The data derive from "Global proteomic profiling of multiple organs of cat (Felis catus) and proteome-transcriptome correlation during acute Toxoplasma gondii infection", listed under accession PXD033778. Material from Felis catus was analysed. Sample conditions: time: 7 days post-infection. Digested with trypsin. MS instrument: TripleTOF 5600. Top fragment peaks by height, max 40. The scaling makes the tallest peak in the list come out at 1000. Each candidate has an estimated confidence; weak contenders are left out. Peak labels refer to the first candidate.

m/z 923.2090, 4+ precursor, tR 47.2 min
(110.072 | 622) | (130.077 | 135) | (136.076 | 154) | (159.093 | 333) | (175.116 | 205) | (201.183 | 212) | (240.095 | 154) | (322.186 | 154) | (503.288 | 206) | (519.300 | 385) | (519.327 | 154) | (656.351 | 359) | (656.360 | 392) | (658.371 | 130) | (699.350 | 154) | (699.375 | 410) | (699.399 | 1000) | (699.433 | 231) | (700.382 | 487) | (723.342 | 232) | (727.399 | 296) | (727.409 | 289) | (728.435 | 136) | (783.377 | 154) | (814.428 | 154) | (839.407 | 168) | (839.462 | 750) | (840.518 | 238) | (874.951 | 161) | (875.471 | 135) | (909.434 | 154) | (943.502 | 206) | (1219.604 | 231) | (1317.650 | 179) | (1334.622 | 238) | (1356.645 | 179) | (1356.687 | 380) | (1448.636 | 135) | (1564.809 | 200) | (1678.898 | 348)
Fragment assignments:
y1 +R: 175.116
y6: 699.399
y7 +D: 814.428
y12: 1448.636
b2 +[+304.2054]-DV: 519.300
b3 +H: 656.360
b4 +A: 727.399
b9: 1356.687
b11 +HA: 1564.809
b13++ +LA: 874.951
int HAL: 322.186
immonium H: 110.072
immonium W: 159.093
Sequence: [+304.2054]-DVHALWSNEHALAWHLGDDFQEDPVAWAR
Est. probability: 90%
Chemical formula: C161[13C]7H237N46[15N]O48; Share of listed intensity explained: 41%; Source protein: Sushi domain containing 2 (SUSD2, A0ABI7ZJR8); Taxon: Felis catus; Measured neutral mass: 3688.807 Da; Order taken from the database: D1-V2, L5-E9, H10-A11, L12-A13, W14-G17, D18-E22, P24-A28